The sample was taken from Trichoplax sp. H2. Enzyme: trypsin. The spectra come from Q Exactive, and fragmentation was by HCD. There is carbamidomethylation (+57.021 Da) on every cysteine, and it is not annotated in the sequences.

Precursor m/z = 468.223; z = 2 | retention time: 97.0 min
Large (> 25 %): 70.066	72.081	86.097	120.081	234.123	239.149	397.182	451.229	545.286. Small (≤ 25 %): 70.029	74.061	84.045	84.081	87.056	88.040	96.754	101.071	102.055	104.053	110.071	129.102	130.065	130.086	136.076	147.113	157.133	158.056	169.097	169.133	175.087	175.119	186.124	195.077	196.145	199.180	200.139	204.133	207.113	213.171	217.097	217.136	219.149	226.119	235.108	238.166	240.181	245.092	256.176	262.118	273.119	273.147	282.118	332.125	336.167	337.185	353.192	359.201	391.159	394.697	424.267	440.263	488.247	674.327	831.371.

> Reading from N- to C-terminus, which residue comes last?
Arginine, R.

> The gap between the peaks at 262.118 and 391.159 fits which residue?
Subtraction gives 129.041, which matches the residue mass of glutamate (E) (129.043).

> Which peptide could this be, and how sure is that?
{"NFEPCIR": 0.90}

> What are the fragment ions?
175.119 (y1), 545.286 (y4), 273.147 (y4^2), 674.327 (y5), 262.118 (b2), 391.159 (b3), 245.092 (b2-NH3), 87.056 (a1), 234.123 (a2), 70.066 (imm(P)), 84.045 (imm(E-H2O)), 86.097 (imm(L/I)), 102.055 (imm(E)), 120.081 (imm(F))

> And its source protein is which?
Cilia- and flagella-associated protein 161 (TRIADDRAFT_54530, B3RSA7, Trichoplax adhaerens), residues 108 to 114.

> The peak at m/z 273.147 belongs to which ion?
m/z 273.147: y4^2, the last 4 residues (PCIR), charge 2+.